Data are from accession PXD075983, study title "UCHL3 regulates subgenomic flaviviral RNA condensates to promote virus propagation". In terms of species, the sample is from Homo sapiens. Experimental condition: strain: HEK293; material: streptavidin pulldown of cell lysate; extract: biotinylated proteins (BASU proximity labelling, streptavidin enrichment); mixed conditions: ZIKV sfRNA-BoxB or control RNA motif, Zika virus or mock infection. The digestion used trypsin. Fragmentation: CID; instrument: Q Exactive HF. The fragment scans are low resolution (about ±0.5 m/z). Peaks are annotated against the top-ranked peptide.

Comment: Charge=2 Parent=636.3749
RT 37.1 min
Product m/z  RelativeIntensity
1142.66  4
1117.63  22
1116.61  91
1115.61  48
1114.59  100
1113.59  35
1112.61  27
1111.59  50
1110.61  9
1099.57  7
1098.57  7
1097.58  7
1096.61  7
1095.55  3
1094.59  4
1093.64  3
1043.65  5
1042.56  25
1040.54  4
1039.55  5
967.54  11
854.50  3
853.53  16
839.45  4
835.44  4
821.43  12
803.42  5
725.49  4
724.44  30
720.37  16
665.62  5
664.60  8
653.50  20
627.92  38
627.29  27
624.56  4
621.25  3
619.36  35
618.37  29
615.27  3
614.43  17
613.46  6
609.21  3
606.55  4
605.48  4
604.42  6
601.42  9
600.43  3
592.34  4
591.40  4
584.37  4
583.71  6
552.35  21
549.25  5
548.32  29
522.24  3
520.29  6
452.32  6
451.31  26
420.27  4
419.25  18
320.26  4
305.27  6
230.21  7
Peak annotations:
mz,ion
451.31,y1 +K(tmtpro)
552.35,y2 +T
653.50,y3 +T
724.44,y4 +A
548.32,b3 +(tmtpro)-EGG
619.36,b4 +A
720.37,b5 +T
821.43,b6 +T
601.42,b4-H2O
803.42,b6-H2O
520.29,a3
627.29,prec-H2O(2+)
452.32,y1+i
549.25,b3+i
725.49,y4+i
Best hit: (tmtpro)-EGGATTK(tmtpro) - 90%
Modifications: a TMTpro tag on the N-terminus and a TMTpro tag on K7
Monoisotopic mass: 1270.7378 Da
Explained intensity: 27%
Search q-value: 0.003
From protein: Consortin (CNST, Q6PJW8)